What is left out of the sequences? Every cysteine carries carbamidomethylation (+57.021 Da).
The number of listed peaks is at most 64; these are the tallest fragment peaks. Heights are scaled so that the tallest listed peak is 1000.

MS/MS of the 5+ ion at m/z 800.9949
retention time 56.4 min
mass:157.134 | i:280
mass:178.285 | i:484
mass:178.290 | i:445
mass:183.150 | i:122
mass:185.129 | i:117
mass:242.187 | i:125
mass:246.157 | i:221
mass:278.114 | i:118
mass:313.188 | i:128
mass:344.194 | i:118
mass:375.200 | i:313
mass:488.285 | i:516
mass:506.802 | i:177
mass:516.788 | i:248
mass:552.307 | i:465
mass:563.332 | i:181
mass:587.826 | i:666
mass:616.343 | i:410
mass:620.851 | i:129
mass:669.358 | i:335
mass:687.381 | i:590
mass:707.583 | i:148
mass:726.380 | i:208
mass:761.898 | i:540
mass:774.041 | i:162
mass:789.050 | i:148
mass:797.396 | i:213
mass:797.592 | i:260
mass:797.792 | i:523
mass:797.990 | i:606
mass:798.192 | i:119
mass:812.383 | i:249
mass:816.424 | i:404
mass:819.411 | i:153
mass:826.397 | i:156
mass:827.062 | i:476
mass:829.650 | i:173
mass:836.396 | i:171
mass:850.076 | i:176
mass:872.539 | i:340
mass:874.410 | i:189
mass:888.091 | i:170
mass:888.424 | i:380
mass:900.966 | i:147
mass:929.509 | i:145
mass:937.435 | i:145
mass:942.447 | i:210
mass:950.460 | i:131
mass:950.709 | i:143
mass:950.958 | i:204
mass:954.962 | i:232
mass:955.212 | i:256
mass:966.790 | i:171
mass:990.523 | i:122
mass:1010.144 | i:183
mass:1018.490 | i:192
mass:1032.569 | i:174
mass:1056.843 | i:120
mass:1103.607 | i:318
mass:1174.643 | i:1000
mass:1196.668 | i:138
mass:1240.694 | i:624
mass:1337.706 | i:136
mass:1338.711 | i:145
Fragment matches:
ion	m/z
y2 +AR	246.157
y3 +E	375.200
y4 +L	488.285
y5 +Q	616.343
y6 +A	687.381
y6++	344.194
y7 +E	816.424
y8 +L	929.509
y11 +PLT	1240.694
y11++	620.851
y22+++	827.062
y26+++	966.790
b2 +AI	185.129
b3 +Q	313.188
b5 +LH	563.332
b8 +PLV	872.539
b9 +C	1032.569
b9++	516.788
b10 +A	1103.607
b10++	552.307
b11 +A	1174.643
b11++	587.826
b12 +Y	1337.706
b12++	669.358
b13++ +N	726.380
b14++ +A	761.898
b15++ +D	819.411
b17++ +FD	950.460
a2	157.134
prec-H2O^5	797.396
prec-NH3^5	797.592
internal YN	278.114
prec-NH3^5 isotope	797.792
prec-NH3^5 2nd isotope	797.990
prec-NH3^5 3rd isotope	798.192
b17++ isotope	950.958
b12 isotope	1338.711
Best hit: AIQLHPLVCAAYNADFDGDQMAVHVPLTLEAQLEAR, carrying an aluminium ion in place of three protons (+23.958 Da) at an undetermined site - 0.90
Protein match: DNA-directed RNA polymerase subunit beta' (rpoC, P0A8T8) | Protein's organism: Escherichia coli

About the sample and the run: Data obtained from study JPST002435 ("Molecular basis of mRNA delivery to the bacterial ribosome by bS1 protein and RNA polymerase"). The sample was obtained from Escherichia coli. Sample conditions: fraction: peptide SEC fraction 5. Cleavage enzyme: trypsin. Acquired on Orbitrap Fusion Lumos with HCD.